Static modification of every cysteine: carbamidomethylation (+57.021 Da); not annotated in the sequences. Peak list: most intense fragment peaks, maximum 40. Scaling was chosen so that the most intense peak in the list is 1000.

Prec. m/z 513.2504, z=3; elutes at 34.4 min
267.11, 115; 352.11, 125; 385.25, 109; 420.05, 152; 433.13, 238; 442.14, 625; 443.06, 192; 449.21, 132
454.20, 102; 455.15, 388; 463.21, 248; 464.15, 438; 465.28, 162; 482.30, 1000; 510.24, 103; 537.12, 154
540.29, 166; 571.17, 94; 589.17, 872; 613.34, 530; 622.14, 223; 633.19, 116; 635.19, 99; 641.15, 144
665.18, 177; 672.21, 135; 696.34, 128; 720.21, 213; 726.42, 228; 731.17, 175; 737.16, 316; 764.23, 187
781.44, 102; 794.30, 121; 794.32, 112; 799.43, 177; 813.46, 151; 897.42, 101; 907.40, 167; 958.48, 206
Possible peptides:
1) RKS[Phospho]DASSLMPPLR: 85%
2) RKSDAS[Phospho]SLMPPLR: 15%
PTMs: phosphorylation on S3
Theoretical neutral mass: 1536.7484 Da
Share of listed intensity explained: 34%
Cleavages seen: 5 of 12
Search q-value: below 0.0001
Protein's organism: Homo sapiens
Order taken from the database: R1-S6, P11-R13
Ion assignments under the best match:
385.25  y3
482.30  y4
613.34  y5
726.42  y6
813.46  y7
463.21  b8^2
465.28  y4-NH3
540.29  b5-H3PO4
794.32  b7-H2O
907.40  b8-H2O
454.20  b8-H2O^2
958.48  b9-H3PO4

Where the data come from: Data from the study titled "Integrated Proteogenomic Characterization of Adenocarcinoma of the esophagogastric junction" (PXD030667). The analysed material came from Homo sapiens. Proteins were digested with trypsin. Instrument for these spectra: autoflex.